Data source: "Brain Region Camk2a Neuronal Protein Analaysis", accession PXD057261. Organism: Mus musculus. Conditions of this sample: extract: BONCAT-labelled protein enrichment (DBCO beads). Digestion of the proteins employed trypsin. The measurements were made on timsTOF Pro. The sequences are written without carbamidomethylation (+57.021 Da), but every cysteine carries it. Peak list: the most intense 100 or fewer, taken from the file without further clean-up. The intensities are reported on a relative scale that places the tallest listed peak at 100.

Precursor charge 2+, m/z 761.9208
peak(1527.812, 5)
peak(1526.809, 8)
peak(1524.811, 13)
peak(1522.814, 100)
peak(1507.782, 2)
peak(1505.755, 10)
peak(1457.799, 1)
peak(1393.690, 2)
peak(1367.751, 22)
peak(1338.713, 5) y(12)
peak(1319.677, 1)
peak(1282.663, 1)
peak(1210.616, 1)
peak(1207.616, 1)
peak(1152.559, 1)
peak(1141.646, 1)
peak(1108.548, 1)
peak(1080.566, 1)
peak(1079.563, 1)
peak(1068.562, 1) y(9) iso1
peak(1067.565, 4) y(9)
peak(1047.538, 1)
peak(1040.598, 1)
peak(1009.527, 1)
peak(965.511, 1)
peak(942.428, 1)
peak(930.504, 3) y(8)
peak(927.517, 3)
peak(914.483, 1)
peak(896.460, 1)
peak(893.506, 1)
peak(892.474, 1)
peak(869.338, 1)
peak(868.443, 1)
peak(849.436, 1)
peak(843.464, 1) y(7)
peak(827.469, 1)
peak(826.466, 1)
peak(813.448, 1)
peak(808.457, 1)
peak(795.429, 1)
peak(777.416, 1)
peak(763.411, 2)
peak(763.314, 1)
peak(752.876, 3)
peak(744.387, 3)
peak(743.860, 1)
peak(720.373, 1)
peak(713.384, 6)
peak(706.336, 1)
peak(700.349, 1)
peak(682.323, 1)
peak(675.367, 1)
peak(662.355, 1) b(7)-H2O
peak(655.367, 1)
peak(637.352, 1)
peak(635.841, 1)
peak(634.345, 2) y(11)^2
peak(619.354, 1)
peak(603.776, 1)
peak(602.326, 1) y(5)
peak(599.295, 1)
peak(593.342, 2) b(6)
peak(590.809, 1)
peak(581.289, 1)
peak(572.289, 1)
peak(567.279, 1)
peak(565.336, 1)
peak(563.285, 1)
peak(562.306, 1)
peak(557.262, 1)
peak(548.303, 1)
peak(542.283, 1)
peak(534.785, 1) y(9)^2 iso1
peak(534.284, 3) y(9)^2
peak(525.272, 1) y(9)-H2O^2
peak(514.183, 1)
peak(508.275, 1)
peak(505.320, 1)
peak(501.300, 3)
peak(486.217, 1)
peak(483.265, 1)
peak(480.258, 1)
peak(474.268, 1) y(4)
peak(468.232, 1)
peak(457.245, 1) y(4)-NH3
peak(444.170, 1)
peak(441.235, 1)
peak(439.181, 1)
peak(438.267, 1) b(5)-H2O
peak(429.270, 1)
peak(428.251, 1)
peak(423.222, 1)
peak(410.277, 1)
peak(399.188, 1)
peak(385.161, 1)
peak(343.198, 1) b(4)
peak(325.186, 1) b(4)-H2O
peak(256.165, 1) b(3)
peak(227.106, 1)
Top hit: ALASIHSQLQGLER
Confidence: 90%
Runners-up: none close
PTMs: none | Monoisotopic mass: 1521.8263 Da | Precursor mass error: +0.5 ppm | Matched intensity: 11% | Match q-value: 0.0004 | Source protein: Protein tweety homolog 1 (Ttyh1, Q9D3A9) | Location: 321-334 | Protein's organism: Mus musculus | Precursor neutral mass: 1521.827 Da | Order not shown by the fragments: A1-L2, Q8-L9, G11-R14